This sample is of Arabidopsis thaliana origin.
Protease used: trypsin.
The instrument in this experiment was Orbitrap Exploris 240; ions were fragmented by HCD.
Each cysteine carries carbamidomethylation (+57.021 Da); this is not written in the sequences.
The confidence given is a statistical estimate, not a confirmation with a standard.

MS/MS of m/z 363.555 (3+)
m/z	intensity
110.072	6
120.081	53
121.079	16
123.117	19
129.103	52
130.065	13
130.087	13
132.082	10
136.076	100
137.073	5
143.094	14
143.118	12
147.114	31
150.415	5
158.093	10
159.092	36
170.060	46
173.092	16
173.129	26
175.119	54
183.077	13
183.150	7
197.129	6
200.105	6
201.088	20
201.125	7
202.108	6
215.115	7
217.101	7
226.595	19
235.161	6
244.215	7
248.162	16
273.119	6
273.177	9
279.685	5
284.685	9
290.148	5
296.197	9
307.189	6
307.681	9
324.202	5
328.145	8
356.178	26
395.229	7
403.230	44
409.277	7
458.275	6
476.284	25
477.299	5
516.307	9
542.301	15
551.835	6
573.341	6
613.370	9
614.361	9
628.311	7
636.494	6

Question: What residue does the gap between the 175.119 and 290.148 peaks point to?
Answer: Delta = 115.029; match: aspartate (D) (residue mass 115.027).

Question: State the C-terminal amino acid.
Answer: R (arginine).

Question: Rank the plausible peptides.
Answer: SIKFPILDR (0.99)

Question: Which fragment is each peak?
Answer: imm. F 120.081, y1-NH3+ 158.093, a2+ 173.129, y1+ 175.119, b2+ 201.125, y2-NH3+ 273.119, y2+ 290.148, y5++ 307.189, y3+ 403.230, b4-H2O+ 458.275, b4+ 476.284, y4+ 516.307, b5+ 573.341, y5+ 613.370

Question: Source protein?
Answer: NAD(P)H-quinone oxidoreductase subunit K, chloroplastic (ndhK, P56756), residues 3 to 11.